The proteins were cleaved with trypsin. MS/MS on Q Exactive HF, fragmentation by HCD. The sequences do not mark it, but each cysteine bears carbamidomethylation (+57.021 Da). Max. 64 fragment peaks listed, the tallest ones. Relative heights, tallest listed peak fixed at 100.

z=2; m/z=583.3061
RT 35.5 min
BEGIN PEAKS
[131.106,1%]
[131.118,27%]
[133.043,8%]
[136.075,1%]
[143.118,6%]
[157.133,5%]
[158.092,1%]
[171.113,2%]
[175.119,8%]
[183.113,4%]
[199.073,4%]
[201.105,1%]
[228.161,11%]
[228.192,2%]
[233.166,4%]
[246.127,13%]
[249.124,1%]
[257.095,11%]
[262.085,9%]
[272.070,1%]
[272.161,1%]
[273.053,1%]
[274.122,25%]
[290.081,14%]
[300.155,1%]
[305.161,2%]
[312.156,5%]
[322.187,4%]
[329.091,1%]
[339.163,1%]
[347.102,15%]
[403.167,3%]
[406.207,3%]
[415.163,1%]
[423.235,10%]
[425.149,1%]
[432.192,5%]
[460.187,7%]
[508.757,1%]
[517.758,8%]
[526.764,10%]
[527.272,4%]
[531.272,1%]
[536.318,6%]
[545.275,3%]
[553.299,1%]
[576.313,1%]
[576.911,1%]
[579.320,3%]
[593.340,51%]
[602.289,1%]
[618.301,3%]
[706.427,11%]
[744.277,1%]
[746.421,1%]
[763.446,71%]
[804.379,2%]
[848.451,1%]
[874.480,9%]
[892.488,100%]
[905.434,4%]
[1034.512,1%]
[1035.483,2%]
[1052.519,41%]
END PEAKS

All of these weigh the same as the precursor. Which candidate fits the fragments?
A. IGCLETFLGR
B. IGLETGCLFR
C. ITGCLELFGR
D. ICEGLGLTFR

D
Matched ions (b and y): 5 for A, 5 for B, 6 for C and 13 for D.

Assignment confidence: very strong, 99%
Labelled peaks:
133.043: imm. C(cam)
143.118: int(GL-CO)
158.092: y1-NH3
171.113: int(GL)
175.119: y1
246.127: a2
249.124: int(TF)
262.085: int(CE-CO)
272.070: int(CE-H2O)
272.161: int(GLT)
274.122: b2
290.081: int(CE)
300.155: int(EGL)
305.161: y2-NH3
322.187: y2
329.091: int(CEG-H2O)
347.102: int(CEG)
403.167: b3
406.207: y3-NH3
423.235: y3
432.192: a4
460.187: b4
517.758: y9-H2O++
526.764: y9++
536.318: y4
576.313: y5-NH3
593.340: y5
706.427: y6
746.421: y7-NH3
763.446: y7
874.480: y8-H2O
892.488: y8
1034.512: y9-H2O
1052.519: y9